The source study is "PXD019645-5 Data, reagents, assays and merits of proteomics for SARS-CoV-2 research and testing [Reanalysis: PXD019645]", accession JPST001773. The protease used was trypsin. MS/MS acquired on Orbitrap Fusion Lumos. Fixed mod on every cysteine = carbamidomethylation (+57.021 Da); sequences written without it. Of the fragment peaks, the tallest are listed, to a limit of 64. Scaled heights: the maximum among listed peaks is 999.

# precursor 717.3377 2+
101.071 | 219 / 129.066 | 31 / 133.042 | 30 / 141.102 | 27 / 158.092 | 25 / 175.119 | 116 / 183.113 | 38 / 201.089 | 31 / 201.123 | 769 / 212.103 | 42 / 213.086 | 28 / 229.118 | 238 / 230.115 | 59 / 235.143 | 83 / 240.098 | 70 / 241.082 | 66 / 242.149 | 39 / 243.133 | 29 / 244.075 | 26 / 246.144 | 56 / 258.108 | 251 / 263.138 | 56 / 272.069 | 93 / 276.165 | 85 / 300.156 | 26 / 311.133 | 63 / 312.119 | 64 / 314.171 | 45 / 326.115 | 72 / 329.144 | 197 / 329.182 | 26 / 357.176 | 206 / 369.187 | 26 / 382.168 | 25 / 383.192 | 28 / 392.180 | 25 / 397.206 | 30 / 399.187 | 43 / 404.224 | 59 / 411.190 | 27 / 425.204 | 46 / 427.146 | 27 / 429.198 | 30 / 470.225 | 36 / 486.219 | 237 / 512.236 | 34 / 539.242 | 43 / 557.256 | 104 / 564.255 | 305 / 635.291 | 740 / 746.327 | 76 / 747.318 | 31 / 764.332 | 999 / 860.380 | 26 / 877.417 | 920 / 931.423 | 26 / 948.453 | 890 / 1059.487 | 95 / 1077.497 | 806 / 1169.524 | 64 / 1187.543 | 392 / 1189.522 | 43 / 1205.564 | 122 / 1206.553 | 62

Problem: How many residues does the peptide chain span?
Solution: Residues: 12.

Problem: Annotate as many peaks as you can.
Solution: y(1)+ +R = 175.12 | y(2)+ +T = 276.17 | y(3)+ +Q = 404.22 | y(4)+ +C = 564.26 | y(5)+ +A = 635.29 | y(6)+ +E = 764.33 | y(7)+ +L = 877.42 | y(8)+ +A = 948.45 | y(9)+ +E = 1077.50 | y(10)+ +Q = 1205.56 | b(2)+ +DI = 229.12 | b(3)+ +Q = 357.18 | b(4)+ +E = 486.22 | b(5)+ +A = 557.26 | y(1)-NH3+ = 158.09 | y(6)-H2O+ = 746.33 | y(8)-NH3+ = 931.42 | y(9)-H2O+ = 1059.49 | y(10)-H2O+ = 1187.54 | b(5)-H2O+ = 539.24 | a(2)+ = 201.12 | a(3)+ = 329.18 | int(QT-H2O) = 212.10 | int(QT) = 230.12 | int(QE-H2O) = 240.10 | int(IQ) = 242.15 | int(LE) = 243.13 | int(QE) = 258.11 | int(QEA-H2O) = 311.13 | int(EAL) = 314.17 | int(QEA) = 329.14 | immonium Q = 101.07 | immonium C(cam) = 133.04

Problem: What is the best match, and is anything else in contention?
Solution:
  DIQEALEACQTR - 99%

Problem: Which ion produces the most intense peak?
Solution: m/z 764.332 is labelled y(6)+, which refers to the last 6 residues (EACQTR), charge 1+.

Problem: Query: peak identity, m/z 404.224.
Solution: It is y(3)+ at m/z 404.224: the last 3 residues (QTR), charge 1+.

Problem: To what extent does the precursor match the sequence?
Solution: Calculation gives m/z 717.3381, hence an error of -0.6 ppm.